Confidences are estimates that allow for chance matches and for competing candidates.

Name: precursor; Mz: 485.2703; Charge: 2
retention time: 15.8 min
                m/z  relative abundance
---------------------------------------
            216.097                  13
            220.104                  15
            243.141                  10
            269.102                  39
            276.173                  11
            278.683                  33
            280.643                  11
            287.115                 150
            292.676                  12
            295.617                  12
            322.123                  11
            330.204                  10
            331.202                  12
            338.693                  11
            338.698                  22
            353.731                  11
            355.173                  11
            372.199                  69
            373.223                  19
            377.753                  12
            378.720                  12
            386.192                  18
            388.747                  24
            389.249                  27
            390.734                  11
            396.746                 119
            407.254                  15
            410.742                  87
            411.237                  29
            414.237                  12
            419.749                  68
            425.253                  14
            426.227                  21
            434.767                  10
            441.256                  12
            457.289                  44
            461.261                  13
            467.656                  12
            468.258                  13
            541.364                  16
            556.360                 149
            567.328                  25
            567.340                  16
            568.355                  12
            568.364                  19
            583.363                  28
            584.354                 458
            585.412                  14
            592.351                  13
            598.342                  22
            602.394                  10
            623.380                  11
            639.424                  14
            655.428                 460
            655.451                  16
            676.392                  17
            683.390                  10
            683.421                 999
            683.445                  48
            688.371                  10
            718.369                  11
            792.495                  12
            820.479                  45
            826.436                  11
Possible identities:
1) SGARIVVHM (0.99)
Calculated monoisotopic mass: 968.5226 Da
Matched intensity: 73%
Bonds covered: 6 of 8
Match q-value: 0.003
Neutral mass: 968.526 Da
Stretches of unproven order: S1-A3
Identified fragments: y2 287.115; y3 386.192; y5 598.342; b3 216.097; b4 372.199; b5++ 243.141; b6 584.354; b6++ 292.676; b7 683.421; b8 820.479; b8++ 410.742; b4-NH3 355.173; b5-NH3 468.258; b6-NH3 567.328; a6 556.360; a7 655.428

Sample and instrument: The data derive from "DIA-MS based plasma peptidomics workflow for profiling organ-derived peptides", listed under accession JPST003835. The sample originates from Mus musculus. The study builds a DIA-MS peptidomics workflow for mouse plasma, using organ-derived peptides to make empirical spectral libraries. Peptide extracts from plasma and eleven organs were acquired by DDA and DIA, used to build libraries, and then applied to plasma DIA data. These are peptides measured without any protease digest. The instrument was timsTOF HT.